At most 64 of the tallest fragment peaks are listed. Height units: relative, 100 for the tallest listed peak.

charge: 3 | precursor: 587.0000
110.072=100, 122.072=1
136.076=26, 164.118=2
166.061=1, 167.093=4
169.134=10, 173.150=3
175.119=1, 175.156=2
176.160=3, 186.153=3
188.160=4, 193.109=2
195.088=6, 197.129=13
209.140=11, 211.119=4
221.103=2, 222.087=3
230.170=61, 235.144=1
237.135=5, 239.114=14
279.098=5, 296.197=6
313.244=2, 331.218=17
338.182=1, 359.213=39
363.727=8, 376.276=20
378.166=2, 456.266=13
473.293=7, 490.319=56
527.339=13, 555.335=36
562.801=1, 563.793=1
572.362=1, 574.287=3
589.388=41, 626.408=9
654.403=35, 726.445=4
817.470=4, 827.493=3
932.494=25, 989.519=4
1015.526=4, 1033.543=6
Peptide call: (+229.16)-EPVVYDTHVNK(+229.16)
Probability: 99%
Modified residues: a TMT 6/10/11-plex tag on the N-terminus and a TMT 6/10/11-plex tag on K11
Molecular formula: C74[13C]8H129N17[15N]2O23
Calculated mass: 1757.9718 Da
Cleavages seen: 10 of 10
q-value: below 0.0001
From protein: Titin (Ttn, A2ASS6)
Position in protein: 17951-17961
Organism: Mus musculus
Order not shown by the fragments: none
Ion assignments:
mz,ion
110.072,imm H
136.076,imm Y
169.134,internal PV-CO
197.129,internal PV
209.140,internal HV-CO
211.119,internal TH-CO
221.103,internal TH-H2O
230.170,whole tag
237.135,internal HV
239.114,internal TH
279.098,internal YD
296.197,internal PVV
331.218,a1+
338.182,internal THV
359.213,b1+
363.727,y4++
376.276,y1+
378.166,internal VYD
456.266,b2+
473.293,y2-NH3+
490.319,y2+
527.339,a3+
555.335,b3+
572.362,y3-NH3+
574.287,internal PVVYD
589.388,y3+
626.408,a4+
654.403,b4+
726.445,y4+
817.470,b5+
827.493,y5+
932.494,b6+
1015.526,b7-H2O+
1033.543,b7+

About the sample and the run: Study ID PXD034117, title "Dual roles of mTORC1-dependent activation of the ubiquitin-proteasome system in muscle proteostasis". Biological source: Mus musculus. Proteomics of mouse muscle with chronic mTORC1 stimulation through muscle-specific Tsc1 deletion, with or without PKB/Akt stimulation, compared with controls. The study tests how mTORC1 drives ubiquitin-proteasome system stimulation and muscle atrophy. Sample details: material: skeletal muscle. Digest: trypsin. Instrument: Q Exactive HF.